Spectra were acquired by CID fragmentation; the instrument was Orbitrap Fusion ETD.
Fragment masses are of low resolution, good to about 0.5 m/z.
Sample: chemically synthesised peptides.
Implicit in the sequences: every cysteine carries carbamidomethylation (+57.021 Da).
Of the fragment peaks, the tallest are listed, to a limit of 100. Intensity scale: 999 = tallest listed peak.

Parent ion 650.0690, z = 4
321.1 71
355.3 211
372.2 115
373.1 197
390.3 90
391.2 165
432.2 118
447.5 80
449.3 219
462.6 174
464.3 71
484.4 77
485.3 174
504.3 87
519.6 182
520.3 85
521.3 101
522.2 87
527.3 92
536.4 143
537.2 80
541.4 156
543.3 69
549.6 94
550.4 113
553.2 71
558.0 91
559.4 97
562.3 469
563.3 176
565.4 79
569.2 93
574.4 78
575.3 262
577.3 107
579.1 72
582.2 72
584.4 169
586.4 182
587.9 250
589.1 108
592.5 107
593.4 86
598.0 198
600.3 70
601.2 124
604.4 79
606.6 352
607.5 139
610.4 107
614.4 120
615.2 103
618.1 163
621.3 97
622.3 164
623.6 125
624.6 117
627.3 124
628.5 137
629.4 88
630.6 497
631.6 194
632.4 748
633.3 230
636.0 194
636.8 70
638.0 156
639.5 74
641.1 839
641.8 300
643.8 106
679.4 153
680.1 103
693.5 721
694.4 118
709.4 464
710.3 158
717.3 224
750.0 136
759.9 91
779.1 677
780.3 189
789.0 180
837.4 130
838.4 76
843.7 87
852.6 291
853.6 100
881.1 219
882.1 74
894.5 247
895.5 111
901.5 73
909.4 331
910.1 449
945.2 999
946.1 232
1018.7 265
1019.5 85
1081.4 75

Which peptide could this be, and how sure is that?
IIHTGEKPYNCNEFGGAFIQSSK
Confidence: 99%

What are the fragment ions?
m/z 321.1: y3
m/z 390.3: b7^2
m/z 432.2: y4-17
m/z 449.3: y4
m/z 504.3: b5-18
m/z 562.3: y5
m/z 563.3: y5 isotope
m/z 606.6: b16^3
m/z 630.6: b17^3
m/z 709.4: y6
m/z 710.3: y6 isotope
m/z 779.1: b13^2
m/z 837.4: y8
m/z 838.4: y8 isotope
m/z 852.6: b14^2 or y15-18^2
m/z 881.1: b15^2
m/z 894.5: y9
m/z 895.5: y9 isotope
m/z 909.4: b16^2
m/z 910.1: y16^2
m/z 945.2: b17^2
m/z 1018.7: b18^2

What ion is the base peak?
Peak at m/z 945.2, assigned b17^2: the first 17 residues (IIHTGEKPYNCNEFGGA), charge 2+.

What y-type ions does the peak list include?
y3, y4, y5, y6, y8, y9 and y16.

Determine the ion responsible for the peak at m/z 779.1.
That peak, m/z 779.1, is b13^2: the first 13 residues (IIHTGEKPYNCNE), charge 2+.

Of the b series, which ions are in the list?
b7, b13, b15, b16, b17 and b18.